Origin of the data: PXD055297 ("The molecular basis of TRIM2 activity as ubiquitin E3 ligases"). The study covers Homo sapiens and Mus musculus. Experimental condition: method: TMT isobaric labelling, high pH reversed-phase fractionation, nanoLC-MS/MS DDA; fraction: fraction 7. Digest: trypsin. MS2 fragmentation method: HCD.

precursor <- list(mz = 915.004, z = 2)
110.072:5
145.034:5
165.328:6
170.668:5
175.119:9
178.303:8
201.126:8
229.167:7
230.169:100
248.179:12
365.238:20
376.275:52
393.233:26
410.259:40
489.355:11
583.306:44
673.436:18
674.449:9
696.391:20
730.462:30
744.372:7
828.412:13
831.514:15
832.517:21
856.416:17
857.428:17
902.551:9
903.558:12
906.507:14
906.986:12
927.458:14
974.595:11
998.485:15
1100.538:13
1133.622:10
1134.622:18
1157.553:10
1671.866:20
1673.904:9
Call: [+229.1629]-YW[+3.9949]LC[+57.0215]AATGPSIK[+229.1629] (0.90)
Mods: a TMT 6/10/11-plex tag on the N-terminus, oxidation to kynurenine on W2, carbamidomethylation on C4 and a TMT 6/10/11-plex tag on K12 | Calculated monoisotopic mass: 1827.9959 Da | Intensity explained: 58% | Bonds covered: 10 of 11 | Taxon: Homo sapiens | Neutral mass: 1827.993 Da | Order taken from the database: P9-S10
Fragment matches:
mz,ion
230.169,tag ion
365.238,a1
376.275,y1
393.233,b1
489.355,y2
583.306,b2
673.436,y4
696.391,b3
730.462,y5
831.514,y6
856.416,b4
902.551,y7
927.458,b5
998.485,b6
1133.622,y9